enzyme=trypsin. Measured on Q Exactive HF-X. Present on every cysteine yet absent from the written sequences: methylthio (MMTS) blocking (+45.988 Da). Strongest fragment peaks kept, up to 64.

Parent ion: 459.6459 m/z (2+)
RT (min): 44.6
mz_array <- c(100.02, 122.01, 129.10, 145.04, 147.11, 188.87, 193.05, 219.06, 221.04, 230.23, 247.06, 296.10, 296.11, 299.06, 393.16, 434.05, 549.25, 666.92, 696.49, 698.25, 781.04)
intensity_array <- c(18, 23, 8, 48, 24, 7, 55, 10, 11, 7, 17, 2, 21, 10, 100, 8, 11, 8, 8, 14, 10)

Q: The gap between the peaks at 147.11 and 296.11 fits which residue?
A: Observed difference: 149.00. Matching residue: cysteine (C) with methylthio (MMTS) blocking. Residue mass: 149.00.

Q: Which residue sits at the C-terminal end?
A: That is lysine (K).

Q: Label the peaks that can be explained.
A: 147.11 [y1], 296.11 [y2], 393.16 [y3], 549.25 [y5], 698.25 [y6], 221.04 [b2], 129.10 [y1-H2O], 193.05 [a2], 219.06 [internal PC-CO], 247.06 [internal PC]

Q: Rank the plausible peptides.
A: ACCGVPCK
Assignment confidence: 0.99

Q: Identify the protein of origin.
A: Collagen alpha-3(VI) chain (Col6a3, E9PWQ3), residues 2025 to 2032.

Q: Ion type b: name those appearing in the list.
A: b2.